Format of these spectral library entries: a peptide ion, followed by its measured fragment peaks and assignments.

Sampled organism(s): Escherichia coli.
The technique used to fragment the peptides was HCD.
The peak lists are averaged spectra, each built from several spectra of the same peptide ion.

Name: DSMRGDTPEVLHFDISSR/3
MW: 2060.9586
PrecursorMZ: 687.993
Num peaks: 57
143.118 9
147.113 16
157.134 9
158.092 9 y_1-NH3
159.091 9
166.061 7
169.097 8
171.113 8 int(TP-CO)
173.128 7 int(IS-CO)
175.119 41 y_1
183.113 9 int(IS-H2O)
185.165 31 int(VL-CO)
186.124 21
197.129 6
199.108 10 int(TP)
199.180 19
201.124 31 int(IS)
213.160 14 int(VL)
215.139 6
219.149 9
223.156 7 int(LH-CO)
227.102 11 int(PE)
228.134 6
240.135 13
244.093 26
251.151 15 int(LH)
257.139 9 int(HF-CO)
285.134 9 int(HF)
349.184 9 y_3
400.162 7 int(HFD)
430.683 6 b_8^2
431.215 56 y_7^2
462.268 48 y_4
487.758 11 y_8^2
495.203 9 b_9^2
544.737 5 b_10^2
577.296 55 y_5
649.985 8
650.333 7 y_11^2
662.255 18 b_6
669.808 10 b_12^2
670.317 10 b_12^2+i
724.363 100 y_6
763.302 23 b_7
774.414 7
805.429 21
861.422 70 y_7
919.503 20
961.405 9 a_9
974.508 27 y_8
989.399 70 b_9
1060.477 11 a_10
1088.468 39 b_10
1161.638 15
1173.559 26 a_11
1201.554 49 b_11
1273.667 12
Match confidence: 0.99

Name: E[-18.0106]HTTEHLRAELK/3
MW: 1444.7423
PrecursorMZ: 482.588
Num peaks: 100
101.071 6
102.055 3 E immonium
110.071 70 H immonium
129.066 3
129.102 100 y_1-H2O
130.086 68 y_1-NH3
147.113 83 y_1
166.061 6
175.119 3
176.081 5
183.112 2
195.088 4
199.107 4
204.076 2
220.119 2
221.103 41 a_2
226.082 10
227.067 7
227.102 22
228.171 12
235.119 43
239.113 3
242.186 4 y_2-H2O
244.094 6
246.181 79
248.114 3
248.161 5
249.098 45 b_2
260.197 23 y_2
267.109 9
304.139 3
305.170 6
326.172 18
336.166 4
344.181 2
346.153 5
350.146 11 b_3
354.140 6
355.120 4
357.217 5
359.150 9 b_6^2
359.652 12
360.194 8
360.689 12
375.224 4
385.217 4
395.192 4
396.190 3
415.172 3
433.183 4 b_4-H2O
433.763 6 y_7^2
436.256 4
446.178 3
447.161 7
448.194 4
454.268 6
463.202 4
464.189 51
464.259 14
469.736 3
470.578 3
470.911 4
472.276 80
473.230 3
473.720 8
474.168 2
475.156 3
476.583 14 prec-H2O^3
484.738 5 b_8-H2O^2
491.199 13
492.183 48
493.743 3 b_8^2
498.282 4 y_8^2
520.255 3 b_9-H2O^2
520.754 3 b_9-H2O^2+i
529.260 5 b_9^2
548.810 5 y_9^2
570.779 5
575.773 3
579.785 3
584.776 13 b_10-H2O^2
589.237 3
591.326 5
593.783 11 b_10^2
599.334 11 y_10^2
609.331 7
641.315 3 b_11-H2O^2
690.283 8
701.249 4
717.296 7 b_6
718.280 41
720.400 3
729.459 4 y_6
736.371 3
738.410 3
789.354 12
817.349 15
835.354 3
837.417 4
938.461 5
Match confidence: 0.99